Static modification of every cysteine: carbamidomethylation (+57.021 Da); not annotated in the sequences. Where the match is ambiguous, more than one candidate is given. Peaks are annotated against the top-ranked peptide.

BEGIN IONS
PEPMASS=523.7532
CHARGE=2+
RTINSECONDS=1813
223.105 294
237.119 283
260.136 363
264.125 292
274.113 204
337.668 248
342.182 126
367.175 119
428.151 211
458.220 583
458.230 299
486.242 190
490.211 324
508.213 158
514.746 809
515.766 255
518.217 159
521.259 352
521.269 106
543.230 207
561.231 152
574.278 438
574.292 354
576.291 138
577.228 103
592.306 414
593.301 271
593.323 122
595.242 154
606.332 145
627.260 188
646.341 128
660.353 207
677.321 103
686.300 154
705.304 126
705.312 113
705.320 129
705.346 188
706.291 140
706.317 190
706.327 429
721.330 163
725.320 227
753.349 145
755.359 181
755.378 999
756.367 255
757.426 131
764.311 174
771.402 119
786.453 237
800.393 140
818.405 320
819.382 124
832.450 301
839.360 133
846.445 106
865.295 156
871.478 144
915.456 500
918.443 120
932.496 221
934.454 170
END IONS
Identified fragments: 514.75 -> parent-18^2; 915.46 -> y8; 574.28 -> y5; 818.41 -> y7; 458.23 -> y8^2; 800.39 -> y7-18; 705.32 -> y6; 342.18 -> b3
Best match: MPIMPDQSK
Confidence: almost certain
Alternative assignments: none in contention
Modifications: none; Formula: C44H75N11O14S2; Observed mass: 1045.492 Da; Order not shown by the fragments: P5-K9

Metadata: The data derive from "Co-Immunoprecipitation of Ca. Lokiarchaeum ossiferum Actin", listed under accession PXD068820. Source species: Candidatus Lokiarchaeum ossiferum. Conditions of this sample: material: formaldehyde-crosslinked cell lysate; treatment: anti-Lokiactin antibody pull-down; extract: immunoprecipitation, on-bead digest. The proteins were cleaved with trypsin. Instrument used: timsTOF HT.